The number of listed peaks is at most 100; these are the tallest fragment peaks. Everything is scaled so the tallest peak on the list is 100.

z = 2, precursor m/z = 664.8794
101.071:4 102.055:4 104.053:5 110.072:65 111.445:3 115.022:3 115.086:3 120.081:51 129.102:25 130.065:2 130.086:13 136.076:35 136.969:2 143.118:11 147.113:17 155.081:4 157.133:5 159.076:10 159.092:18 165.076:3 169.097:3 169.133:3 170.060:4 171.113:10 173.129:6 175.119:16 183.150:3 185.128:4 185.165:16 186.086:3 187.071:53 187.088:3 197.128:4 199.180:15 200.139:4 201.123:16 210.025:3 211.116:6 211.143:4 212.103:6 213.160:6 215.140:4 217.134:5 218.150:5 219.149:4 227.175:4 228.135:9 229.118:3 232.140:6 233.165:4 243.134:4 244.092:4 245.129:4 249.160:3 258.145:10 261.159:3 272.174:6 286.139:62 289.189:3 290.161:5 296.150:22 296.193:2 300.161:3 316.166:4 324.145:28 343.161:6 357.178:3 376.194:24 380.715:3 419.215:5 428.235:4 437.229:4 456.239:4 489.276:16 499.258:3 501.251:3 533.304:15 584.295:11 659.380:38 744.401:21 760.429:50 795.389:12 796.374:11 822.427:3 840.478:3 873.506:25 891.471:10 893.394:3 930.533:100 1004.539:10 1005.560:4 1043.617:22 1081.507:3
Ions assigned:
  175.119 y1
  232.140 y2
  376.194 y4
  489.276 y5
  659.380 y7
  760.429 y8
  380.715 y8(2+)
  873.506 y9
  930.533 y10
  1043.617 y11
  187.071 b2
  286.139 b3
  456.239 b5
  840.478 b9
  159.076 a2
  258.145 a3
  143.118 int(IG-CO)
  171.113 int(IG)
  185.165 int(VI-CO)
  197.128 int(LT-H2O)
  199.180 int(LL-CO)
  201.123 int(EV-CO)
  213.160 int(VI)
  215.140 int(LT)
  227.175 int(LL)
  229.118 int(EV)
  102.055 immonium E
Putative peptide: GEVIGLTGLLGSGR (confidence 0.99)
Molecular formula: C57H101N17O19 | Monoisotopic mass: 1327.7460 Da | Precursor mass error: -1.3 ppm | Cleavages seen: 10 of 13 | Stretches of unproven order: G1-E2, G8-L9, G11-S12
Further peaks fit a co-eluting peptide: HWLFPNPFAAK (2+), giving y1 147.113, y2 218.150, y3 289.189, b2 324.145, b3 437.229, y5 533.304, b4 584.295, y7 744.401, b6 795.389, y8 891.471

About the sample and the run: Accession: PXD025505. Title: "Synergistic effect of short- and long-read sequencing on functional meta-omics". The proteins had been digested by trypsin. The instrument in this experiment was Q Exactive HF.